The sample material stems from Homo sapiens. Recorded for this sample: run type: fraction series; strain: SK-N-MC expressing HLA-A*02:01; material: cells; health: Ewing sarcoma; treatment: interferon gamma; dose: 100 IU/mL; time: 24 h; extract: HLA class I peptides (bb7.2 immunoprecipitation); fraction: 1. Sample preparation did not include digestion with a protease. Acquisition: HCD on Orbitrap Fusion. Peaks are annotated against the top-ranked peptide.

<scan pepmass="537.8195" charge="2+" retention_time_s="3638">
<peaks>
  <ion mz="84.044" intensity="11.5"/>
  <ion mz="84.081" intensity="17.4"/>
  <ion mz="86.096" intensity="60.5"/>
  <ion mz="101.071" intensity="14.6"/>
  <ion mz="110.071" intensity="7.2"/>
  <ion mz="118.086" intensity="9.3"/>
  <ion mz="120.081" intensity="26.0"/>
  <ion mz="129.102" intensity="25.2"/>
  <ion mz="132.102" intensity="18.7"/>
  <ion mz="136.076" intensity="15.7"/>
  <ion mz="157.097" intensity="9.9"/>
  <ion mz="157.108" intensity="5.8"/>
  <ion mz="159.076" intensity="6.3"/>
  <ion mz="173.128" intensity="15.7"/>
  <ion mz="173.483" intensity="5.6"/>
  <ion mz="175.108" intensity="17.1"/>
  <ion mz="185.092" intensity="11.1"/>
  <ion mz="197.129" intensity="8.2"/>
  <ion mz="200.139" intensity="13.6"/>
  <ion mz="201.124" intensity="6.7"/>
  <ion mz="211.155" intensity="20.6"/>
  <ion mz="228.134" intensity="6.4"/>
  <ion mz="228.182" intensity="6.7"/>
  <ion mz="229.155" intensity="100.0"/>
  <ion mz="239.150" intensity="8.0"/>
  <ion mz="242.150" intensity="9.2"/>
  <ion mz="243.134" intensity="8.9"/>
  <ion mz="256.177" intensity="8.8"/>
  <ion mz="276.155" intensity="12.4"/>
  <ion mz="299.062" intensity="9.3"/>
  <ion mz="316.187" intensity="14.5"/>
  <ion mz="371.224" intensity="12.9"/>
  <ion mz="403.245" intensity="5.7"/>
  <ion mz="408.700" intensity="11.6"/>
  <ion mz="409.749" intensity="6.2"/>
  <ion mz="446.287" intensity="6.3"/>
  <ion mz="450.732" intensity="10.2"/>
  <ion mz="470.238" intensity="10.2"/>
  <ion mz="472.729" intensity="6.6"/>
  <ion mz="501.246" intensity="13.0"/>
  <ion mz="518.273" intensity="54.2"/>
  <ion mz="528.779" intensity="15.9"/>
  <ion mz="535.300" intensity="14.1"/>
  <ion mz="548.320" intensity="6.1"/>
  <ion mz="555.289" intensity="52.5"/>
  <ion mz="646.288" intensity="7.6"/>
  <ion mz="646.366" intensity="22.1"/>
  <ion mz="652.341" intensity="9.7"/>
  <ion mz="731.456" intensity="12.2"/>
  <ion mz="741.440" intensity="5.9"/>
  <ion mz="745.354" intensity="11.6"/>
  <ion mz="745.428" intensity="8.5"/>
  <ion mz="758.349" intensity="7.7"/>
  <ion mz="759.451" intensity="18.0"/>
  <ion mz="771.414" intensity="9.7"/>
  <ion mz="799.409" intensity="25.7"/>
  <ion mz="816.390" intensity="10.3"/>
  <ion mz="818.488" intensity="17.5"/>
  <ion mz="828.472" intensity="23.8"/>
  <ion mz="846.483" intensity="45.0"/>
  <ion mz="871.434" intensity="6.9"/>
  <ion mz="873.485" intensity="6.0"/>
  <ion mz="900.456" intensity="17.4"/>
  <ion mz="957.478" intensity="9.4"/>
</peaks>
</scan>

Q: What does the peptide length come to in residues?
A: 9 residues in total.

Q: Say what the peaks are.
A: y1 +L 132.102, y2 +P 229.155, y3 +S 316.187, b2 +RV 256.177, b3 +F 403.245, b4 +D 518.273, b5 +K 646.366, b6 +L 759.451, b7 +S 846.483, b2-NH3 239.150, b4-NH3 501.246, b6-H2O 741.440, b6-H2O++ 371.224, b7-H2O 828.472, a2 228.182, a6 731.456, a7 818.488, internal SP-CO 157.097, internal LS-CO 173.128, internal SP 185.092, internal LS 201.124, imm. K-NH3 84.081, imm. L/I 86.096, imm. F 120.081

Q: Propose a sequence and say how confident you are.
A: RVFDKLSPL (99%)

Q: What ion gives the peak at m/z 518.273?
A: The annotation at m/z 518.273 is b4, which stands for the first 4 residues (RVFD), charge 1+.